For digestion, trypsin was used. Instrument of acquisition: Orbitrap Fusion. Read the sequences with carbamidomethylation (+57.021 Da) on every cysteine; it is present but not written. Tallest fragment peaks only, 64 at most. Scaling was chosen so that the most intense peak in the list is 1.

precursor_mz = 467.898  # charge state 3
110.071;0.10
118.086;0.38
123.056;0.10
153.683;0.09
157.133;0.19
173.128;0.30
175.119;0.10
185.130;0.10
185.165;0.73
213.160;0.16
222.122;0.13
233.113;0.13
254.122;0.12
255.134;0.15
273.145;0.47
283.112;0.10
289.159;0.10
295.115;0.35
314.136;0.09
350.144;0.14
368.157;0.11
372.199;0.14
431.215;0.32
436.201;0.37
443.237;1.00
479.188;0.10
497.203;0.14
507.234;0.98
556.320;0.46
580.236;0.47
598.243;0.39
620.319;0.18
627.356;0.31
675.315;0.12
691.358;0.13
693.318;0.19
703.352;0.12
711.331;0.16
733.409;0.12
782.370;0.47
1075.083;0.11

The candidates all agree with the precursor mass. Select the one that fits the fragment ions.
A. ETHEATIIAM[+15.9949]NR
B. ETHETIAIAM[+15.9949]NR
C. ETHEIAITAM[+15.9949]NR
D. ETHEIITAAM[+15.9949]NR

B = ETHETIAIAM[+15.9949]NR. Matched b and y ions by option: 10 for A, 12 for B, 7 for C and 7 for D.

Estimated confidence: high
Peaks accounted for: 110.071 (immonium H) | 157.133 (internal-IA-CO) | 175.119 (y1) | 185.130 (internal-IA) | 222.122 (y4-CH4SO 2+) | 254.122 (y4 2+) | 289.159 (y2) | 350.144 (b3-H2O) | 368.157 (b3) | 372.199 (y3-CH4SO) | 436.201 (y3) | 443.237 (y4-CH4SO) | 479.188 (b4-H2O) | 497.203 (b4) | 507.234 (y4) | 556.320 (y5-CH4SO) | 580.236 (b5-H2O) | 598.243 (b5) | 620.319 (y5) | 627.356 (y6-CH4SO) | 691.358 (y6) | 693.318 (b6-H2O) | 711.331 (b6) | 782.370 (b7)